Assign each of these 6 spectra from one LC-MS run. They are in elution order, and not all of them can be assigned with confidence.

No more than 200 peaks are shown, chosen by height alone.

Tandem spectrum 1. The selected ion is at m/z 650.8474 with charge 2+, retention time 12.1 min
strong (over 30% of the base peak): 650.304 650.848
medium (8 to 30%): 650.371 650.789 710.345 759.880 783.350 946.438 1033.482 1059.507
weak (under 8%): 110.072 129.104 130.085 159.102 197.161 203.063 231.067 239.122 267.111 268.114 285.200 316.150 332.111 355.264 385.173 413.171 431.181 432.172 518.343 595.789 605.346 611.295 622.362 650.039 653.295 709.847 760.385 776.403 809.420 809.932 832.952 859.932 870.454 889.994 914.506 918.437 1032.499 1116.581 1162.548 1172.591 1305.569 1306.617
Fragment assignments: y7+ (783.35) | y8+ +Y (946.44) | y9+ +I (1059.51) | y10+ +I (1172.59) | b3+ +KII (355.26) | b4+ +Y (518.34) | p++ (650.85)
Candidate peptides:
1. KIIYGDSVSYR (high, 90%)

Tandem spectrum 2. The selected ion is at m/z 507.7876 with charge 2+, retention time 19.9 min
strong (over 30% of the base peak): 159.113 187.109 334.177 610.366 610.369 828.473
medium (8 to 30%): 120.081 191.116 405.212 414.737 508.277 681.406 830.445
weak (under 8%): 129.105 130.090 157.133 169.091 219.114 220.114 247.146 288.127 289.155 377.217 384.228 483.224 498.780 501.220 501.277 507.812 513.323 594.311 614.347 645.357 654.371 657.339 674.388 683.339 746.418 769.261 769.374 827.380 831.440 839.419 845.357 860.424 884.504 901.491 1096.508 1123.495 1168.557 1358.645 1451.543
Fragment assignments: y4+ (513.32) | y5+ +P (610.37) | y6+ +A (681.41) | y7+ +F (828.47) | y7++ (414.74) | b2+ +SV (187.11) | b3+ +F (334.18) | b4+ +A (405.21) | a2+ (159.11) | a4+ (377.22) | p-H2O++ (498.78) | internal FA-CO (191.12) | internal FA (219.11) | internal VF (247.15) | immonium F (120.08)
Candidate peptides:
1. SVFAPPQLR (moderate, 80%)

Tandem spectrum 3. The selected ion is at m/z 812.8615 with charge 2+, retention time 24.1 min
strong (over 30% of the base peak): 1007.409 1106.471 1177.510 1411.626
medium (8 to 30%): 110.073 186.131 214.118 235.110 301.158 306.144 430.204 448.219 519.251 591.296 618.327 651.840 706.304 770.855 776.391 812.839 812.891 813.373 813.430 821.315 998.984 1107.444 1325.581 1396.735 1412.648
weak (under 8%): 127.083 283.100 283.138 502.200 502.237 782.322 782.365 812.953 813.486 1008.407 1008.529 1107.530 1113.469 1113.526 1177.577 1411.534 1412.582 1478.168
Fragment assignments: y6+ (706.30) | y7+ +D (821.32) | y8+ +W (1007.41) | y9+ +V (1106.47) | y10+ +A (1177.51) | y12+ +SF (1411.63) | b2+ +NV (214.12) | b4+ +SF (448.22) | b5+ +A (519.25) | b6+ +V (618.33) | b3-H2O+ (283.14) | b4-H2O+ (430.20) | b5-NH3+ (502.24) | internal SF (235.11) | internal SFA (306.14) | y8+ M+1 (1008.41)
Candidate peptides:
1. NVSFAVWDC(cam)GGQER (high, 90%)

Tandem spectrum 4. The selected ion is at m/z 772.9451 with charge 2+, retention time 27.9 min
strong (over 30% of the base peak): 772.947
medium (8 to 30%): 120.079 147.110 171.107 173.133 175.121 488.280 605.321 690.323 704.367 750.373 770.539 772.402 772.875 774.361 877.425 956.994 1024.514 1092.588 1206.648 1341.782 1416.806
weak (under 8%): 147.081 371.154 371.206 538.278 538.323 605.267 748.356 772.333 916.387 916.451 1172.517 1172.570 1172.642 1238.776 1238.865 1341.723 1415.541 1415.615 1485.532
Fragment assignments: y1+ +K (147.11) | y10+ (1092.59) | y11+ +N (1206.65) | y13+ +PL (1416.81) | b12+ (1341.78) | p++ (772.95) | immonium F (120.08)
Candidate peptides:
1. KPLNPFLGEVFVGK (high, 90%)

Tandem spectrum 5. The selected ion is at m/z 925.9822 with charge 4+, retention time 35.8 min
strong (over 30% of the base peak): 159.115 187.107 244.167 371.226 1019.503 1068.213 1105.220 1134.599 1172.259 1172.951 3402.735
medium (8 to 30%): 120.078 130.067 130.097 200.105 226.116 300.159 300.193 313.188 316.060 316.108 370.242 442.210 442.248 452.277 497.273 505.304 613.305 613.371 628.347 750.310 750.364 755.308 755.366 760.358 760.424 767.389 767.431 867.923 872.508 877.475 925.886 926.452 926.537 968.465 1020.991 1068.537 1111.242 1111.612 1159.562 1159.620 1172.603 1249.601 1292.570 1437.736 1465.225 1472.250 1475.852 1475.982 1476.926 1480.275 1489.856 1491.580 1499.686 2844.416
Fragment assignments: y2+ +PK (244.17) | y12+ (1249.60) | y14++ +HL (750.36) | y30+++ (1068.21) | y32+++ +AQ (1134.60) | y33+++ +L (1172.26) | b2+ +SV (187.11) | b3+ +L (300.19) | b4+ +A (371.23) | b6-H2O+ (628.35) | a2+ (159.12) | internal LAQ (313.19) | immonium F (120.08) | y33+++ M+1 (1172.60)
Candidate peptides:
1. SVLAQFLVDAGIRPVSIASYNHLGNNDGYNLSAPK (low, 60%)

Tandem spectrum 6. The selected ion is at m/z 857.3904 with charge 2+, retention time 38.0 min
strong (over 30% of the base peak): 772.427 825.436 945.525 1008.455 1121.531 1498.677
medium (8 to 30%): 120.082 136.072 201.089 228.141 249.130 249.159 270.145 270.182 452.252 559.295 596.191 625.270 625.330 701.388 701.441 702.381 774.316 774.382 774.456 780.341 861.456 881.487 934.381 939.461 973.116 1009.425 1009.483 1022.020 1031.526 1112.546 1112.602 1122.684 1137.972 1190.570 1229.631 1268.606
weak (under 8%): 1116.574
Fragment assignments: y6+ (780.34) | y8+ +EV (1008.46) | y9+ +L (1121.53) | y10+ +F (1268.61) | y12+ +TE (1498.68) | immonium F (120.08)
Candidate peptides:
1. SQTEFLEVMDMLDR (high, 90%)

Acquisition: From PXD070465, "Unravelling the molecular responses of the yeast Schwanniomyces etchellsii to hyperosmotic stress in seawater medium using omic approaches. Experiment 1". Experimental condition: organism: Schwanniomyces etchellsii; strain: CECT 11406; material: yeast cells. The digesting enzyme was trypsin. These spectra were measured on TripleTOF 6600+.